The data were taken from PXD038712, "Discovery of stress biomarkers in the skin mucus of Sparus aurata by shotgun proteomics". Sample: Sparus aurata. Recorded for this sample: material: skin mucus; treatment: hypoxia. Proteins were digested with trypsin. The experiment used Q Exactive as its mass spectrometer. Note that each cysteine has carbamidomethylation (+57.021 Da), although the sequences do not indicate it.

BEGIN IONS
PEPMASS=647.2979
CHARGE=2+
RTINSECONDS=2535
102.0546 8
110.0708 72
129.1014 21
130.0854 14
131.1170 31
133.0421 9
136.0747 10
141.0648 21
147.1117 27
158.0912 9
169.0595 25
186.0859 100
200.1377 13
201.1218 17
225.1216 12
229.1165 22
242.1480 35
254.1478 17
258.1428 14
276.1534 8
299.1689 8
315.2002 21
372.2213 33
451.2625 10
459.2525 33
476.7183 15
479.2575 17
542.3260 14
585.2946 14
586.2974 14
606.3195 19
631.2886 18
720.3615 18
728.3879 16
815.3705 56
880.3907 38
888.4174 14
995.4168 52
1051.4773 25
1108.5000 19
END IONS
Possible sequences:
* ANLDCNFSGPAK	firm, 99%
PTMs: only the fixed ones | Chemical formula: C54H84N16O19S | Calculated monoisotopic mass: 1292.5819 Da | Error: -0.5 ppm | Intensity explained: 53% | Cleavages seen: 9 of 11 | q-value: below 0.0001 | From protein: Filamin A (flna, A0A671TIY6) | Position in protein: 947-958 | Order taken from the database: A1-N2, P10-A11
Assignments: 147.1117 -> y(1); 315.2002 -> y(3); 372.2213 -> y(4); 459.2525 -> y(5); 606.3195 -> y(6); 720.3615 -> y(7); 880.3907 -> y(8); 995.4168 -> y(9); 1108.5000 -> y(10); 186.0859 -> b(2); 299.1689 -> b(3); 129.1014 -> y(1)-H2O; 130.0854 -> y(1)-NH3; 200.1377 -> y(2)-H2O; 201.1218 -> y(2)-NH3; 169.0595 -> b(2)-NH3; 158.0912 -> a(2); 229.1165 -> internal LD; 133.0421 -> immonium C(cam)
Probably mixed in: LQYCGEGPIQK (2+), giving 242.1480 -> b(2); 542.3260 -> y(5); 728.3879 -> y(7); 888.4174 -> y(8); 1051.4773 -> y(9)